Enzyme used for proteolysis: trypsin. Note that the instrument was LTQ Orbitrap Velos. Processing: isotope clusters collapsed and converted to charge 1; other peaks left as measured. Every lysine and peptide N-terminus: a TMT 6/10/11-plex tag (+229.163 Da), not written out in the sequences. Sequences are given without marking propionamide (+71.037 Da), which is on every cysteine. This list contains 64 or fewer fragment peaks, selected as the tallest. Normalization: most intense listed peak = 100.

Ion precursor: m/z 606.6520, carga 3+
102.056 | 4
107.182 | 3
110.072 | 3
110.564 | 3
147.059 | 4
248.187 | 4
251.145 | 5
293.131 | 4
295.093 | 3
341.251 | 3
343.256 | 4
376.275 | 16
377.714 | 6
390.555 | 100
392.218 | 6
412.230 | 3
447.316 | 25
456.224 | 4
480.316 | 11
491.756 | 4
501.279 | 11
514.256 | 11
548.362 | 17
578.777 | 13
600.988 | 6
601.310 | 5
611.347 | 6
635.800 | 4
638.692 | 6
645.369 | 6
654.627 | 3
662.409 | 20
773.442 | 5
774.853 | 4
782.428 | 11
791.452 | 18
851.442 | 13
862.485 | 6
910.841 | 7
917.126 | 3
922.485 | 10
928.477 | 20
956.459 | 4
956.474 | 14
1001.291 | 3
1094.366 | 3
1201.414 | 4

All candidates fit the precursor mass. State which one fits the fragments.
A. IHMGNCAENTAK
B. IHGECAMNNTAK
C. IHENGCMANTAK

Choice A, IHMGNCAENTAK. The b and y ion matches total 14 for A, 8 for B and 8 for C.

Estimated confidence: 0.99
Annotated peaks: Imm-E at 102.056 | Imm-H at 110.072 | b1 at 343.256 | y1 at 376.275 | y2 at 447.316 | b2 at 480.316 | b7^2 at 514.256 | y3 at 548.362 | b8^2 at 578.777 | prec-17^3 at 600.988 | b3 at 611.347 | b9^2 at 635.800 | y4 at 662.409 | y5-18 at 773.442 | b5 at 782.428 | y5 at 791.452 | y6 at 862.485 | a6 at 928.477 | b6 at 956.459